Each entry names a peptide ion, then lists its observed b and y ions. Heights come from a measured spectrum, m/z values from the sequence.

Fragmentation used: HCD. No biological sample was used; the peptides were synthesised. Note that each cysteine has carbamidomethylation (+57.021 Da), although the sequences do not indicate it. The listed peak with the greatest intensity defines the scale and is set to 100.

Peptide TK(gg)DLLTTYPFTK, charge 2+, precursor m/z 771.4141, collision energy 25
147.1128:9 "y1"; 248.1605:9 "y2"; 344.1928:32 "b2"; 395.2289:4 "y3"; 459.2198:20 "b3"; 492.2816:69 "y4"; 572.3038:18 "b4"; 655.3450:22 "y5"
685.3879:37 "b5"; 720.8903:17 "y11^2+"; 756.3926:23 "y6"; 786.4356:11 "b6"; 857.4404:61 "y7"; 887.4833:8 "b7"; 970.5244:47 "y8"; 1050.5466:30 "b8"
1083.6085:24 "y9"; 1198.6354:100 "y10"; 1294.6677:4 "b10"; 1395.7155:4 "b11"

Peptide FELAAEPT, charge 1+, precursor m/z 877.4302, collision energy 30
120.0655:17 "y1"; 217.1183:79 "y2"; 277.1183:100 "b2"; 346.1609:7 "y3"; 390.2024:65 "b3"; 461.2395:25 "b4"; 532.2766:23 "b5"; 661.3192:14 "b6"

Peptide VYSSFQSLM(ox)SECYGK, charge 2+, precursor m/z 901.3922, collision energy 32
147.1128:11 "y1"; 204.1343:44 "y2"; 263.1390:81 "b2"; 350.1711:23 "b3"; 367.1976:35 "y3"; 437.2031:3 "b4"; 445.6728:3 "y7^2+"; 527.2283:60 "y4"
584.2715:4 "b5"; 609.7601:4 "y10^2+"; 656.2708:29 "y5"; 743.3029:74 "y6"; 890.3383:65 "y7"; 1003.4223:42 "y8"; 1090.4543:100 "y9"; 1218.5129:47 "y10"
1365.5813:22 "y11"; 1452.6134:22 "y12"; 1539.6454:33 "y13"

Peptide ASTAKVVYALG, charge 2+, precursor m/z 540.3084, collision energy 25
159.0764:3 "b2"; 189.1234:35 "y2"; 260.1605:4 "y3"; 410.7318:8 "b8^2+"; 423.2238:5 "y4"; 446.2504:37 "b9^2+"; 459.2562:1 "b5"; 502.7924:7 "b10^2+"
522.2922:6 "y5"; 558.3246:3 "b6"; 657.3930:11 "b7"; 749.4556:1 "y7"; 820.4564:15 "b8"; 891.4935:100 "b9"; 921.5404:4 "y9"

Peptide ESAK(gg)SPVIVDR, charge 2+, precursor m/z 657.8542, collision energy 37
175.1190:32 "y1"; 217.0819:3 "b2"; 290.1459:8 "y2"; 349.7134:3 "y6^2+"; 389.2143:15 "y3"; 502.2984:14 "y4"; 601.3668:5 "y5"; 698.4196:96 "y6"
785.4516:100 "y7"; 1027.5895:13 "y8"; 1098.6266:6 "y9"

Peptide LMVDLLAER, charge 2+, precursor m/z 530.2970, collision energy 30
175.1190:4 "y1"; 245.1318:35 "b2"; 304.1616:2 "y2"; 344.2002:2 "b3"; 375.1987:11 "y3"; 459.2272:4 "b4"; 488.2827:16 "y4"; 601.3668:25 "y5"
716.3937:52 "y6"; 815.4622:100 "y7"; 946.5026:18 "y8"

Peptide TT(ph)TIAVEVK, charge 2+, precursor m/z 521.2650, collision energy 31
147.1128:34 "y1"; 246.1812:66 "y2"; 283.0690:8 "b2"; 329.7103:2 "y6^2+"; 375.2238:15 "y3"; 380.2342:2 "y7^2+"; 384.1166:1 "b3"; 474.2922:28 "y4"
497.2007:1 "b4"; 545.3293:100 "y5"; 658.4134:64 "y6"; 759.4611:45 "y7"; 940.4751:1 "y8"

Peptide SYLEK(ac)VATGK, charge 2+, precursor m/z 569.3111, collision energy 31
147.1128:4 "y1"; 204.1343:16 "y2"; 251.1026:67 "b2"; 305.1819:26 "y3"; 323.2001:2 "y6^2+"; 364.1867:11 "b3"; 376.2191:35 "y4"; 387.7214:2 "y7^2+"
444.2635:28 "y8^2+"; 475.2875:29 "y5"; 493.2293:3 "b4"; 525.7951:3 "y9^2+"; 645.3930:47 "y6"; 663.3348:3 "b5"; 762.4033:1 "b6"; 774.4356:82 "y7"
887.5197:100 "y8"; 1050.5830:1 "y9"

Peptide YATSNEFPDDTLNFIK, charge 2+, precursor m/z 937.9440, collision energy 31
147.1128:7 "y1"; 235.1077:26 "b2"; 260.1969:7 "y2"; 336.1554:10 "b3"; 407.2653:8 "y3"; 521.3082:13 "y4"; 531.7769:5 "y9^2+"; 634.3923:8 "y5"
666.2729:7 "b6"; 735.4399:14 "y6"; 850.4669:9 "y7"; 965.4938:7 "y8"; 1062.5466:100 "y9"; 1209.6150:34 "y10"; 1338.6576:11 "y11"; 1452.7006:4 "y12"
1539.7325:6 "y13"; 1640.7803:4 "y14"

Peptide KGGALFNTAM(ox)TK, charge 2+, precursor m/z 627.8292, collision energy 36
147.1128:81 "y1"; 186.1237:27 "b2"; 243.1452:14 "b3"; 248.1605:100 "y2"; 314.1823:41 "b4"; 344.6925:3 "b7^2+"; 395.1959:59 "y3"; 427.2664:46 "b5"
466.2330:46 "y4"; 567.2807:32 "y5"; 574.3348:43 "b6"; 681.3236:41 "y6"; 688.3777:35 "b7"; 789.4254:35 "b8"; 828.3920:57 "y7"; 860.4625:57 "b9"
941.4761:24 "y8"; 1069.5347:8 "y10"; 1108.5455:5 "b11"; 1126.5562:41 "y11"

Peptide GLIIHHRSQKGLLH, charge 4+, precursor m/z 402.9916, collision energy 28
156.0768:35 "y1"; 171.1128:9 "b2"; 269.1608:4 "y2"; 284.1969:2 "b3"; 359.2088:5 "y9^3+"; 404.8951:72 "y10^3+"; 439.2664:3 "y4"; 442.5898:50 "y11^3+"
469.7802:6 "y8^2+"; 480.2845:100 "y12^3+"; 517.9792:3 "y13^3+"; 538.3096:37 "y9^2+"; 585.8464:6 "b10^2+"; 606.8391:30 "y10^2+"; 663.3811:4 "y11^2+"

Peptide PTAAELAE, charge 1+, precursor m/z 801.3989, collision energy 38
148.0604:9 "y1"; 199.1077:43 "b2"; 219.0975:14 "y2"; 270.1448:100 "b3"; 341.1819:85 "b4"; 470.2245:95 "b5"; 583.3086:18 "b6"

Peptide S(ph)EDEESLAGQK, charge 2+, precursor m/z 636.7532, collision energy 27
147.1128:14 "y1"; 275.1714:5 "y2"; 297.0482:4 "b2"; 332.1928:42 "y3"; 403.2299:43 "y4"; 412.0752:7 "b3"; 516.3140:18 "y5"; 603.3461:74 "y6"
732.3887:66 "y7"; 861.4312:100 "y8"; 976.4582:59 "y9"; 1105.5007:5 "y10"